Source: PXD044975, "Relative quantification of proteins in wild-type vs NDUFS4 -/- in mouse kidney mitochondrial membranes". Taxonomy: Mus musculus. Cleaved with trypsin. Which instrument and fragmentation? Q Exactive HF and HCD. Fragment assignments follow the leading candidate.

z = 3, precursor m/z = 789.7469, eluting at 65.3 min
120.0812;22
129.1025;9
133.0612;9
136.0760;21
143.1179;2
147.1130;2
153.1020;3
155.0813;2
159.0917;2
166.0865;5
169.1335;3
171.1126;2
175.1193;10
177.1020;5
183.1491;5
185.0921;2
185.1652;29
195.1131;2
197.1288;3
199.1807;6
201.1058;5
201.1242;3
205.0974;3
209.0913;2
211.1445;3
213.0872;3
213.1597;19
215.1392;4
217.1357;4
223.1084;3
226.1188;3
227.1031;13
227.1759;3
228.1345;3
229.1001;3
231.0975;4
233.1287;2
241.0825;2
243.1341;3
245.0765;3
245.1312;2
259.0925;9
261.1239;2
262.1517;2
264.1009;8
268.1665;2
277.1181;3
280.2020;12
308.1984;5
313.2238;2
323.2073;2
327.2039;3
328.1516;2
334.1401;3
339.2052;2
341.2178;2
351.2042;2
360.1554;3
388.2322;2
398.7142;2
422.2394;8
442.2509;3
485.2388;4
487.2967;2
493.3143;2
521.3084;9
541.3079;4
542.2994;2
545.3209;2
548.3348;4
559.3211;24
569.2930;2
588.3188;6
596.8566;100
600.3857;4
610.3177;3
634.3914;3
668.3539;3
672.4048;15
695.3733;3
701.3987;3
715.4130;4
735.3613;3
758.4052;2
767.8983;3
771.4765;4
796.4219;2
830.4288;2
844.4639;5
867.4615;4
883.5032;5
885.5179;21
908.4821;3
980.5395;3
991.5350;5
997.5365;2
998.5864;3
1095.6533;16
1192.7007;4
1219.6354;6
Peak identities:
* 133.0612 = y1 +N
* 264.1009 = y2 +M
* 328.1516 = b3 +TPE
* 569.2930 = b5 +IQ
* 668.3539 = b6 +V
* 796.4219 = b7 +Q
* 867.4615 = b8 +A
* 980.5395 = b9 +L
* 360.1554 = y3-NH3
* 171.1126 = a2
Putative peptide: TPEIQVQALTGPNQGITEILMN - 85%
Modified residues: none | Calculated mass: 2366.2152 Da | Error: +1.6 ppm | From protein: Enoyl-CoA hydratase domain-containing protein 2, mitochondrial (Echdc2, Q3TLP5) | Measured neutral mass: 2366.219 Da | Order taken from the database: T1-E3, I4-Q5, T10-L20